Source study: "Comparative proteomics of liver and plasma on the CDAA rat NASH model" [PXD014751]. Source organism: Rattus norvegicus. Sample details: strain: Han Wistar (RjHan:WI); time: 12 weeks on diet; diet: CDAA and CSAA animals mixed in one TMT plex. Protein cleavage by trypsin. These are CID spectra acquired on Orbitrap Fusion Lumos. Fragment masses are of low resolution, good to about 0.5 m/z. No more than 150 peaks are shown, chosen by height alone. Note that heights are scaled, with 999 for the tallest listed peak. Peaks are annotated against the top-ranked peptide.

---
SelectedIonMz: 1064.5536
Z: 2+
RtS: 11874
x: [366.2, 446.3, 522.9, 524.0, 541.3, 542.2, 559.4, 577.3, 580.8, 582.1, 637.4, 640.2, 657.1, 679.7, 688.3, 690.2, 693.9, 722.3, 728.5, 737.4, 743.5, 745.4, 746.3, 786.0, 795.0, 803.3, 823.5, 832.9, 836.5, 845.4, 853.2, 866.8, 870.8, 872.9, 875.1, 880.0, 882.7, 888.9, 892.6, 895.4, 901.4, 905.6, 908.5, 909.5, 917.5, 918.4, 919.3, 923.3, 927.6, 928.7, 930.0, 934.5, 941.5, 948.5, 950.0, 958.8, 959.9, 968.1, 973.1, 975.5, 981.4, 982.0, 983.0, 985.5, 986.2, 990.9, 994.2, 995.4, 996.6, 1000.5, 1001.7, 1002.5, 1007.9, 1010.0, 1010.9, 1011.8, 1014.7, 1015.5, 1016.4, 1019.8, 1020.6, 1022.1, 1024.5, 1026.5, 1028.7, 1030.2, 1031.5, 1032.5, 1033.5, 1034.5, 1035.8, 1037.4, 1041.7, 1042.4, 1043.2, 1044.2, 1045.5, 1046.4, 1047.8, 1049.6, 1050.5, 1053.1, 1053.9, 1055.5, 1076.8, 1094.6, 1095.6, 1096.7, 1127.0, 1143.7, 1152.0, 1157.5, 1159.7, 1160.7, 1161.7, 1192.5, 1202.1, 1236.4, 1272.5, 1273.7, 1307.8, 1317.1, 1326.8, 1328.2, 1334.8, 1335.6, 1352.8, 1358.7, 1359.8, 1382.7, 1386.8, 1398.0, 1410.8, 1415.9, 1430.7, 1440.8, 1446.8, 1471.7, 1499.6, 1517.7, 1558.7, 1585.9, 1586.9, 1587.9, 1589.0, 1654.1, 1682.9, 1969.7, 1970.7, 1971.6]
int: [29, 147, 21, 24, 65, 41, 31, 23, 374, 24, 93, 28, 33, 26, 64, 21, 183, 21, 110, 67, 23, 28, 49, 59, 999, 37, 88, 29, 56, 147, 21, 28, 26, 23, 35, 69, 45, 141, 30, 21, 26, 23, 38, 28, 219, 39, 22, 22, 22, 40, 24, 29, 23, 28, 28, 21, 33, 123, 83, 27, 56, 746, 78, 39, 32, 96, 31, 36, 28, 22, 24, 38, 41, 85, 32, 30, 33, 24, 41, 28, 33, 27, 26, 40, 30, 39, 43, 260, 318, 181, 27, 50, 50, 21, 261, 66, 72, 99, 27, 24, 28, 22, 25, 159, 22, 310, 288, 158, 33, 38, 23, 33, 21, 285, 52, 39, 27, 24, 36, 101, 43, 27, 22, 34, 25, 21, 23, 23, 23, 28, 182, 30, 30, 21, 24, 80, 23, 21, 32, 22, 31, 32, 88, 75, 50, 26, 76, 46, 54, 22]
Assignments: 1440.8 = y11; 1682.9 = y13; 446.3 = b2; 559.4 = b3; 688.3 = b4; 1160.7 = b6; 1273.7 = b7; 1386.8 = b8; 693.9 = b8^2; 795.0 = b10^2; 845.4 = b11^2; 888.9 = b12^2; 917.5 = b13^2; 982.0 = b14^2; 541.3 = b3-H2O; 1028.7 = b5-NH3; 1143.7 = b6-NH3; 728.5 = b9-H2O^2; 973.1 = b14-H2O^2; 637.4 = b7^2 or y6-H2O; 1055.5 = precursor-H2O^2; 1161.7 = b6 M+1
Best hit: [+229.1629]-TDLEK[+229.1629]DIISDTSGEF (prob. 99%)
Calculated monoisotopic mass: 2127.0989 Da | Matched intensity: 39% | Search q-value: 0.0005 | Order not fixed by the main ion series: T1-D2, K5-D6, S9-D10